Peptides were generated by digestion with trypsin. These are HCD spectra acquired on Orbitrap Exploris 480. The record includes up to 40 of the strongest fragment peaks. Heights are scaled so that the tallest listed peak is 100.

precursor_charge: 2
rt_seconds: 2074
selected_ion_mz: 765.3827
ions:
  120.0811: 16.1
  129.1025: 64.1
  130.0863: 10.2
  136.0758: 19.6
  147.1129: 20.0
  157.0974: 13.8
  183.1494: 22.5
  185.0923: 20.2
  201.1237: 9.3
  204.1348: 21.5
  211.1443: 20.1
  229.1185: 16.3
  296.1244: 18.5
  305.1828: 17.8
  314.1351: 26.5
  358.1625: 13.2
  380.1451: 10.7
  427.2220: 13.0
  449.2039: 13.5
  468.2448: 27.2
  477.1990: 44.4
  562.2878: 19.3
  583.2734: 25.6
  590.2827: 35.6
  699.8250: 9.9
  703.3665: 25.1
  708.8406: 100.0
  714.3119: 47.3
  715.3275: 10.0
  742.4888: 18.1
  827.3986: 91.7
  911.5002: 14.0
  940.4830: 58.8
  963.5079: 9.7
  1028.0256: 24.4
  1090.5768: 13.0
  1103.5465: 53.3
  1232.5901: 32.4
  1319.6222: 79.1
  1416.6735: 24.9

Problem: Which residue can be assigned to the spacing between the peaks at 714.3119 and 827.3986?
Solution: The gap amounts to 113.0867; the matching residue is leucine or isoleucine (L/I) at residue mass 113.0841.

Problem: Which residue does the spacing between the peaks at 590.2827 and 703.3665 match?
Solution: That is a gap of 113.0838, so it matches leucine or isoleucine (L/I) (residue mass 113.0841).

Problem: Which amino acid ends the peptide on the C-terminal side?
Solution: K, lysine.

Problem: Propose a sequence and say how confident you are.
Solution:
#1 IPSEYILMDYTGK, 0.99

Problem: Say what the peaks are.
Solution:
147.1129 y(1)
204.1348 y(2)
305.1828 y(3)
468.2448 y(4)
583.2734 y(5)
714.3119 y(6)
827.3986 y(7)
940.4830 y(8)
1103.5465 y(9)
1232.5901 y(10)
1319.6222 y(11)
1416.6735 y(12)
708.8406 y(12)++
211.1443 b(2)
427.2220 b(4)
590.2827 b(5)
703.3665 b(6)
129.1025 y(1)-H2O
130.0863 y(1)-NH3
183.1494 a(2)
562.2878 a(5)
157.0974 internal PS-CO
185.0923 internal PS
296.1244 internal PSE-H2O
314.1351 internal PSE
380.1451 internal SEY
477.1990 internal PSEY
136.0758 Imm-Y